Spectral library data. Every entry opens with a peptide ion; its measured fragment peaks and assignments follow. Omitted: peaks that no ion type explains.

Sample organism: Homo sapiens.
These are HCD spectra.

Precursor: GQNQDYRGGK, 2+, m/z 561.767
- 937.452 | 89 = y8
- 920.438 | 29 = y8-NH3
- 823.409 | 38 = y7
- 806.379 | 7 = y7-NH3
- 695.351 | 55 = y6
- 678.322 | 6 = y6-NH3
- 580.320 | 63 = y5
- 553.256 | 49 = precursor-NH3^2
- 524.745 | 22 = y9-NH3^2
- 524.247 | 4 = y9-H2O^2
- 469.230 | 53 = y8^2
- 460.717 | 25 = y8-NH3^2
- 417.260 | 15 = y4
- 403.697 | 6 = y7-NH3^2
- 300.130 | 9 = b3
- 283.104 | 21 = b3-NH3
- 261.157 | 16 = y3
- 243.109 | 8 = internal QN
- 204.136 | 6 = y2
- 186.088 | 100 = b2
- 169.061 | 63 = b2-NH3
- 158.093 | 7 = a2
- 147.113 | 29 = y1
- 136.076 | 7 = imm Y
- 130.087 | 17 = y1-NH3
- 129.103 | 32 = y1-H2O
- 112.088 | 4 = imm R-NH3
P(correct): 0.99

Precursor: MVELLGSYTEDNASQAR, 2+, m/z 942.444
- 1653.770 | 5 = y15
- 1524.729 | 8 = y14
- 1411.645 | 35 = y13
- 1393.642 | 3 = y13-H2O
- 1298.561 | 100 = y12
- 1280.549 | 9 = y12-H2O
- 1241.537 | 25 = y11
- 1154.503 | 24 = y10
- 991.443 | 34 = y9
- 890.394 | 11 = y8
- 761.352 | 10 = y7
- 646.326 | 17 = y6
- 586.326 | 4 = b5
- 558.333 | 4 = a5
- 532.286 | 4 = y5
- 473.243 | 24 = b4
- 461.249 | 6 = y4
- 445.248 | 7 = a4
P(correct): 0.99

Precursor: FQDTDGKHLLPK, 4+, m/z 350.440
- 607.393 | 3 = y5
- 504.797 | 3 = y9^2
- 470.333 | 3 = y4
- 454.270 | 7 = y8^2
- 396.758 | 9 = y7^2
- 391.162 | 3 = b3
- 375.209 | 4 = y10^3
- 357.250 | 5 = y3
- 336.865 | 3 = y9^3
- 304.201 | 3 = y5^2
- 276.134 | 7 = b2
- 264.841 | 13 = y7^3
- 259.108 | 2 = b2-NH3
- 244.166 | 29 = y2
- 226.155 | 6 = y2-H2O
- 147.113 | 18 = y1
- 130.087 | 9 = y1-NH3
- 129.102 | 24 = y1-H2O
- 120.081 | 100 = imm F
- 110.072 | 8 = imm H
- 101.071 | 3 = imm Q
P(correct): 0.99

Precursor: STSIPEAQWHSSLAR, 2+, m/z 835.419
- 1481.742 | 2 = y13
- 1281.633 | 100 = y11
- 1264.617 | 4 = y11-NH3
- 1263.621 | 3 = y11-H2O
- 1184.582 | 5 = y10
- 1055.536 | 10 = y9
- 984.500 | 8 = y8
- 856.441 | 11 = y7
- 826.415 | 2 = precursor-H2O^2
- 741.376 | 1 = y13^2
- 697.859 | 3 = y12^2
- 670.363 | 12 = y6
- 641.320 | 52 = y11^2
- 632.813 | 3 = y11-NH3^2
- 632.313 | 2 = y11-H2O^2
- 612.277 | 2 = internal PEAQW
- 592.791 | 1 = y10^2
- 533.306 | 7 = y5
- 528.272 | 6 = y9^2
- 446.274 | 3 = y4
- 426.198 | 4 = internal PEAQ
- 389.202 | 2 = b4
- 371.192 | 11 = b4-H2O
- 361.207 | 5 = a4
- 298.140 | 4 = internal PEA
- 276.119 | 13 = b3
- 258.108 | 46 = b3-H2O
- 246.156 | 1 = y2
- 227.103 | 4 = internal PE
- 199.108 | 2 = internal PE-CO
- 189.087 | 6 = b2
- 175.119 | 5 = y1
- 171.076 | 5 = b2-H2O
- 161.092 | 2 = a2
P(correct): 0.99